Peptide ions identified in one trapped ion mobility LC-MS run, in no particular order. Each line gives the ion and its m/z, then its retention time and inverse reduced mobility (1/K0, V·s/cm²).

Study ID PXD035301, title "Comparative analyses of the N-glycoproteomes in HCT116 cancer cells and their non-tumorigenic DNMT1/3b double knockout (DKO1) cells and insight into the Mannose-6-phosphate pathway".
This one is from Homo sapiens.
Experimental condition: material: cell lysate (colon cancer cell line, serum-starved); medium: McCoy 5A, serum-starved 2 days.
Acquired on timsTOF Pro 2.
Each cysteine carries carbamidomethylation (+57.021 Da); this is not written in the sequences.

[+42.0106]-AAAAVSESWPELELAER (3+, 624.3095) RT 48.9 min; 1/K0 = 0.884
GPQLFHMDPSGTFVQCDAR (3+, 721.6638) RT 33.8 min; 1/K0 = 0.891
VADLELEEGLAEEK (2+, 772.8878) RT 31.3 min; 1/K0 = 1.050
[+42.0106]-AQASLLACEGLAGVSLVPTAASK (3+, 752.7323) RT 50.1 min; 1/K0 = 1.070
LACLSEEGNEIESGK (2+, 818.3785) RT 22.4 min; 1/K0 = 1.046
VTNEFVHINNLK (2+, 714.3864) RT 23.0 min; 1/K0 = 1.008
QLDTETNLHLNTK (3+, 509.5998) RT 18.9 min; 1/K0 = 0.845
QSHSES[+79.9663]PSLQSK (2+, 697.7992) RT 6.1 min; 1/K0 = 0.951
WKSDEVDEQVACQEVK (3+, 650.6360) RT 20.2 min; 1/K0 = 0.855
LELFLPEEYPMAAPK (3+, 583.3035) RT 45.6 min; 1/K0 = 0.874
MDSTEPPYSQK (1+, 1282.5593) RT 12.5 min; 1/K0 = 1.537
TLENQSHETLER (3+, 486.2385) RT 9.8 min; 1/K0 = 0.820
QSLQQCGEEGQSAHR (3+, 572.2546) RT 5.7 min; 1/K0 = 0.871
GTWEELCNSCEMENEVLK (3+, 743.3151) RT 37.1 min; 1/K0 = 0.932
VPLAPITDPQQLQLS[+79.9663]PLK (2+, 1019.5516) RT 46.7 min; 1/K0 = 1.213
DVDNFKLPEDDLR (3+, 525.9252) RT 31.4 min; 1/K0 = 0.772
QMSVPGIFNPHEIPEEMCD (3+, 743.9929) RT 43.1 min; 1/K0 = 0.915
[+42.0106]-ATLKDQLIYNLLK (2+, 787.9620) RT 49.4 min; 1/K0 = 1.072
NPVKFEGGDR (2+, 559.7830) RT 8.6 min; 1/K0 = 0.895
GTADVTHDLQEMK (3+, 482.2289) RT 21.0 min; 1/K0 = 0.742
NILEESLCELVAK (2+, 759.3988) RT 45.4 min; 1/K0 = 1.067